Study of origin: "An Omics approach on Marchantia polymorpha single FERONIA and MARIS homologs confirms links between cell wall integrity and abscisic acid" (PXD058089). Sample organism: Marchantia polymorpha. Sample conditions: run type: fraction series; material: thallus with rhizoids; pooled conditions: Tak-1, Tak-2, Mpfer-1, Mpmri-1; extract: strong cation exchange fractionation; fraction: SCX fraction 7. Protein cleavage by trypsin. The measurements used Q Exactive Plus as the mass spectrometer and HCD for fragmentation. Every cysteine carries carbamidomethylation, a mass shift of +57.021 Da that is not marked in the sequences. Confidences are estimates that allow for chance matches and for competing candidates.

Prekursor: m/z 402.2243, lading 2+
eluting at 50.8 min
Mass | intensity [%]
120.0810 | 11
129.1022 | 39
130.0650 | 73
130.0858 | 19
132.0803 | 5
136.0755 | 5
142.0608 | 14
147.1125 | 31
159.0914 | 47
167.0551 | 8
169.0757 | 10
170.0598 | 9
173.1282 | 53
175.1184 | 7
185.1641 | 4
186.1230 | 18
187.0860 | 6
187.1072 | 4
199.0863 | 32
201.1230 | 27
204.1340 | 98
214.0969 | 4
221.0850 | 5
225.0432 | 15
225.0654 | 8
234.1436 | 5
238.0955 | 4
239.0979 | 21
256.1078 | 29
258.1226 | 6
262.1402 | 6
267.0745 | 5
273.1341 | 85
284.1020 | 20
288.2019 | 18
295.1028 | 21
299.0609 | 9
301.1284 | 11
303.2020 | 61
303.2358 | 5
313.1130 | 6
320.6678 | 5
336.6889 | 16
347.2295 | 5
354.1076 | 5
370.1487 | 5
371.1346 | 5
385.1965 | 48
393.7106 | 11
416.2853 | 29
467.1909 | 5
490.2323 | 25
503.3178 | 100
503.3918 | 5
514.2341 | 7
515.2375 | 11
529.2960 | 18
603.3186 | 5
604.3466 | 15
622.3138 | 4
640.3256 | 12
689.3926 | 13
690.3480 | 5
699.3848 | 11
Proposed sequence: NWSIVGK - 0.99
Chemical formula: C37H58N10O10
Share of listed intensity explained: 56%
Cleavages seen: 6 of 6
Protein match: Carbamoyl phosphate synthase small chain, chloroplastic (AXG93_3846s1130, A0A176VJ68)
Order taken from the database: none
Peaks accounted for:
ion	m/z
y1	147.1125
y2	204.1340
y3	303.2020
y4	416.2853
y5	503.3178
y6	689.3926
b2	301.1284
y1-H2O	129.1022
y1-NH3	130.0858
y2-H2O	186.1230
y2-NH3	187.1072
y6-NH3(2+)	336.6889
b2-NH3	284.1020
b3-H2O	370.1487
b3-NH3	371.1346
a2	273.1341
precursor-NH3(2+)	393.7106
int. SI-CO	173.1282
int. SI	201.1230
immonium W	159.0914